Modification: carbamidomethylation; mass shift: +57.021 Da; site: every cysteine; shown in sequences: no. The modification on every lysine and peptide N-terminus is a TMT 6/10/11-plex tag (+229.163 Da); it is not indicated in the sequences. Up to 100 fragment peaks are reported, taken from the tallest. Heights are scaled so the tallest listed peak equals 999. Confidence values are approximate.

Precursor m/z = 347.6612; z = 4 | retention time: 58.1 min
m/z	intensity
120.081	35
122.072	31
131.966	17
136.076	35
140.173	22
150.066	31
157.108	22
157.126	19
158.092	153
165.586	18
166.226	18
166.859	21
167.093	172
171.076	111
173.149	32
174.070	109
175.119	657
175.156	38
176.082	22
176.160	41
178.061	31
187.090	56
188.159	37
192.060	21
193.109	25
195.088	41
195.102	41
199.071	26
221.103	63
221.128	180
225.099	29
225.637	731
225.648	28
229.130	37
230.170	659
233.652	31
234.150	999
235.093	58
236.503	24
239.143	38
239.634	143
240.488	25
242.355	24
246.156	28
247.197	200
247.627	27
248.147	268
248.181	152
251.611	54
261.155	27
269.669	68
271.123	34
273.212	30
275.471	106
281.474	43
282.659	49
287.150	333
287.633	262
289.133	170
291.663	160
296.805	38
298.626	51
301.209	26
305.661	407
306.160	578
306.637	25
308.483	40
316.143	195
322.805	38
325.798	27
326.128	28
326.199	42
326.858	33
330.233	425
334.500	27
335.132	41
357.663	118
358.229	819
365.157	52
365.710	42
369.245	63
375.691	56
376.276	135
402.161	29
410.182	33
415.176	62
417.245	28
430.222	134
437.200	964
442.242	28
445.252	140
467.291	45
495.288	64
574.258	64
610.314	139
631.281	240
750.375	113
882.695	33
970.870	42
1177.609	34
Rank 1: QHDM[Oxidation]GHMMR
Chance of being right: 99%
Formula: C52[13C]4H91N18[15N]O16S3; Monoisotopic mass: 1386.6158 Da; Mass error: -0.1 ppm; Explained intensity: 54%; From protein: Fibronectin (FN1, P02751); Residues: 487-495; Residues the ladder does not order: none
Identified fragments: 157.108 (y1-H2O) | 158.092 (y1-NH3) | 167.093 (internal-GH-CO) | 175.119 (y1) | 195.088 (internal-GH) | 230.170 (intact tag) | 239.143 (b2-H2O^2) | 239.634 (b2-NH3^2) | 248.147 (b2^2) | 287.633 (y4^2) | 289.133 (y2-NH3) | 305.661 (b3^2) | 306.160 (y2) | 316.143 (y5^2) | 326.128 (internal-GHM) | 330.233 (a1) | 358.229 (b1) | 437.200 (y3) | 467.291 (a2) | 495.288 (b2) | 574.258 (y4) | 610.314 (b3) | 631.281 (y5) | 750.375 (b5-CH4SO)

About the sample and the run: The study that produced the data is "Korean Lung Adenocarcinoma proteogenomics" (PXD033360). Source species: Homo sapiens. Experimental condition: material: lung tissue; clinical group: never-smoker lung adenocarcinoma without EGFR or ALK alteration; extract: tryptic peptides, high-pH reversed-phase fraction, global proteome; fraction: 18. The proteins underwent trypsin digestion. Tandem mass spectra were obtained on Q Exactive by means of HCD fragmentation.